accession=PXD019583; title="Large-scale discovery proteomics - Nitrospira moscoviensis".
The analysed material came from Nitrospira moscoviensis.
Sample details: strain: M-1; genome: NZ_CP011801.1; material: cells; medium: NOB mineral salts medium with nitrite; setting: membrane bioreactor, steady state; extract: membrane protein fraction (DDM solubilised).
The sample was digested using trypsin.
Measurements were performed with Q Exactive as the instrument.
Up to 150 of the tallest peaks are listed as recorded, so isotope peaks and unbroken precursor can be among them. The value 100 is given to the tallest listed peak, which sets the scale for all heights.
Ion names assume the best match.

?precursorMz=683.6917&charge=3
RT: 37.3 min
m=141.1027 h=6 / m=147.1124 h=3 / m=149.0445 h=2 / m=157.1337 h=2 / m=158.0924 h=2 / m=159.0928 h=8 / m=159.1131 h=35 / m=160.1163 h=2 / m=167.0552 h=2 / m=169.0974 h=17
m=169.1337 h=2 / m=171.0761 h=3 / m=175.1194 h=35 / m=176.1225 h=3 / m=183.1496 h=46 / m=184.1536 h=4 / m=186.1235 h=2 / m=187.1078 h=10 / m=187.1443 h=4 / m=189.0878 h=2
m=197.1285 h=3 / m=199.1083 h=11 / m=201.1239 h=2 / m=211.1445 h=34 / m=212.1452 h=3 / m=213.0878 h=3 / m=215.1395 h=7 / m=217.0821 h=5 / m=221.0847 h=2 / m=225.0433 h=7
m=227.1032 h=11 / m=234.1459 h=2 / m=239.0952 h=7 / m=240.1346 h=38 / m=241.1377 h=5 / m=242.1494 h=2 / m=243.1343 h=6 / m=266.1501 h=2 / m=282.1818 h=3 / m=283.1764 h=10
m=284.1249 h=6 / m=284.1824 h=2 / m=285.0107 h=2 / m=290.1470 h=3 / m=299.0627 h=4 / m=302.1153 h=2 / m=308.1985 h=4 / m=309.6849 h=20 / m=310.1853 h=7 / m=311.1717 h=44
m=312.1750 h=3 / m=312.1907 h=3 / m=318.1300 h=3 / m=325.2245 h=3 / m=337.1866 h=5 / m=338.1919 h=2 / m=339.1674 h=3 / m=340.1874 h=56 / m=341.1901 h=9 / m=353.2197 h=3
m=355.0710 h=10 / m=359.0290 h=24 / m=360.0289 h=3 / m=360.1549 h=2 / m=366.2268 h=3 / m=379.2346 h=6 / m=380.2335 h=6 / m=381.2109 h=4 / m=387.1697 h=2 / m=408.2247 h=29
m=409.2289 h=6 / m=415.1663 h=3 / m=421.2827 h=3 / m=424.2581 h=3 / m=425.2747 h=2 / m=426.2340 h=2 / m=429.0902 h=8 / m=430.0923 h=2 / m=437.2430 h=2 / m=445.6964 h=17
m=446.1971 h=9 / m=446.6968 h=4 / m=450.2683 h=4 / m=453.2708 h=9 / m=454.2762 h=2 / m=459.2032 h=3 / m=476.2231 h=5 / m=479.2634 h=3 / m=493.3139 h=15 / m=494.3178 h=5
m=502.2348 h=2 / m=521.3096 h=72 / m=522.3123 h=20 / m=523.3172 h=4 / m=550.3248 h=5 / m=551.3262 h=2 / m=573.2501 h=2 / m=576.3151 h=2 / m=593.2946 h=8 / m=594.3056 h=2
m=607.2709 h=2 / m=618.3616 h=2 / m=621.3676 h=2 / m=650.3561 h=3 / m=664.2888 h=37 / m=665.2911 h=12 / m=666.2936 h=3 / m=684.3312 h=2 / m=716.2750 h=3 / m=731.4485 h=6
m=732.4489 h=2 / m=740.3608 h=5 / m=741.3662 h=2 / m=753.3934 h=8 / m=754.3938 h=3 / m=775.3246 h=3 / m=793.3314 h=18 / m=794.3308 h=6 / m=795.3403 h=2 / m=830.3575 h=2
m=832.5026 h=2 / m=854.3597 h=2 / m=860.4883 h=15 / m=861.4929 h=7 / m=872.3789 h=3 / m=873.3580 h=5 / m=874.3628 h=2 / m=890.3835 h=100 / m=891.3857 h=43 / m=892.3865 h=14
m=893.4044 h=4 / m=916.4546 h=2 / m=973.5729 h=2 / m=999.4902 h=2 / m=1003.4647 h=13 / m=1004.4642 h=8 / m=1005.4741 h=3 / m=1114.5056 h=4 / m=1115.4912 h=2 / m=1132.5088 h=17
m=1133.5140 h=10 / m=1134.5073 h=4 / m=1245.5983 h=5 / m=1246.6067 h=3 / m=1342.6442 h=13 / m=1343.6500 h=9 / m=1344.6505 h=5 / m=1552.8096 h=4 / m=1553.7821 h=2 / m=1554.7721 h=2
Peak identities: {"158.0924": "y1-NH3", "159.0928": "Imm-W", "159.1131": "a2", "160.1163": "a2 isotope", "169.0974": "b2-H2O", "175.1194": "y1", "176.1225": "y1 isotope", "187.1078": "b2", "240.1346": "internal PAA", "241.1377": "internal PAA isotope", "266.1501": "b3-H2O", "282.1818": "internal API", "284.1249": "internal PEG", "290.1470": "y2", "308.1985": "internal PIP", "311.1717": "internal PAAA", "312.1750": "internal PAAA isotope", "337.1866": "b4-H2O", "338.1919": "b4-H2O isotope", "340.1874": "internal PIE", "341.1901": "internal PIE isotope", "353.2197": "internal AAPI", "379.2346": "internal APIP", "408.2247": "b5-H2O", "409.2289": "b5-H2O isotope", "415.1663": "internal PEGM", "421.2827": "internal PIPI", "426.2340": "b5", "445.6964": "y7^2", "446.1971": "y7^2 isotope", "446.6968": "y7^2 2nd isotope", "453.2708": "internal IPIE", "454.2762": "internal IPIE isotope", "459.2032": "y3-NH3", "476.2231": "y3", "479.2634": "b6-H2O", "502.2348": "y8^2", "521.3096": "internal PAAAPI", "522.3123": "internal PAAAPI isotope", "523.3172": "internal PAAAPI 2nd isotope", "550.3248": "internal PIPIE", "551.3262": "internal PIPIE isotope", "576.3151": "b7-H2O", "607.2709": "y4", "664.2888": "y5", "665.2911": "y5 isotope", "666.2936": "y5 2nd isotope", "716.2750": "internal PEGMWD", "775.3246": "y6-H2O", "793.3314": "y6", "794.3308": "y6 isotope", "795.3403": "y6 2nd isotope", "872.3789": "y7-H2O", "873.3580": "y7-NH3", "874.3628": "y7-NH3 isotope", "890.3835": "y7", "891.3857": "y7 isotope", "892.3865": "y7 2nd isotope", "1003.4647": "y8", "1004.4642": "y8 isotope", "1005.4741": "y8 2nd isotope", "1114.5056": "y9-H2O", "1115.4912": "y9-NH3", "1132.5088": "y9", "1133.5140": "y9 isotope", "1134.5073": "y9 2nd isotope", "1245.5983": "y10", "1246.6067": "y10 isotope", "1342.6442": "y11", "1343.6500": "y11 isotope", "1344.6505": "y11 2nd isotope"}
Best hit: SVPAAAPIPIELPEGMWDR
Match confidence: firm
Mods: none
Formula: C93H145N23O27S
Intensity explained: 67%
Cleavages seen: 13 of 18
Protein match: DUF2934 domain-containing protein (NITMOv2_3827, A0A0K2GGZ9)
Protein positions: 13-31
Observed mass: 2048.053 Da
Residues the ladder does not order: S1-V2, P3-A5, A6-I8
Apparently also in the isolation window: TDTLQYLDPRDVVADYKFPDFSK (4+, m/z 684.09): y1 147.1124, b2 217.0821, y2 234.1459, b3 318.1300, y3 381.2109, y5 593.2946, y6 740.3608